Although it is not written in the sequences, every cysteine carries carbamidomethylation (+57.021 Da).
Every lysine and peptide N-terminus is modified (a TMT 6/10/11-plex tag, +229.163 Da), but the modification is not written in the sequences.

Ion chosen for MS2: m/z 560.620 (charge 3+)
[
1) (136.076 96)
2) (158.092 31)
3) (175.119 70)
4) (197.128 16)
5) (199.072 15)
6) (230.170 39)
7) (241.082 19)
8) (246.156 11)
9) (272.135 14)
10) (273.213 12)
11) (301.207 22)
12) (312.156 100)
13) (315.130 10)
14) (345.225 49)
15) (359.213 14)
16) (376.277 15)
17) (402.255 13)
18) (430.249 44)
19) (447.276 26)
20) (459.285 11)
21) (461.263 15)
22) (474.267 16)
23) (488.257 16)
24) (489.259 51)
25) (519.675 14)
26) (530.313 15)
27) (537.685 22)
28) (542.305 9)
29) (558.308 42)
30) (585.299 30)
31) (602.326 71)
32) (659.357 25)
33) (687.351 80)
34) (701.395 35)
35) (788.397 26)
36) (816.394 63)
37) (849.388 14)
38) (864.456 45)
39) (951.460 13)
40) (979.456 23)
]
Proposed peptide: AEQEEYVQEGIR
Posterior probability: 0.99
Modified residues: only the fixed ones
Molecular formula: C69[13C]4H115N18[15N]O26
Labelled peaks: [(136.076, "immonium Y"), (158.092, "y_1-NH3"), (175.119, "y_1"), (230.170, "whole tag"), (273.213, "a_1"), (301.207, "b_1"), (315.130, "internal-QEG"), (345.225, "y_3"), (402.255, "a_2"), (430.249, "b_2"), (474.267, "y_4"), (530.313, "a_3"), (558.308, "b_3"), (585.299, "y_5-NH3"), (602.326, "y_5"), (659.357, "a_4"), (687.351, "b_4"), (701.395, "y_6"), (788.397, "a_5"), (816.394, "b_5"), (864.456, "y_7"), (951.460, "a_6"), (979.456, "b_6")]

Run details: The sample material stems from Mus musculus. Conditions of this sample: material: spinal cord, Triton X-100 insoluble fraction; extract: 0.5% Triton X-100 insoluble fraction. enzyme=trypsin. MS used: Orbitrap Fusion Lumos.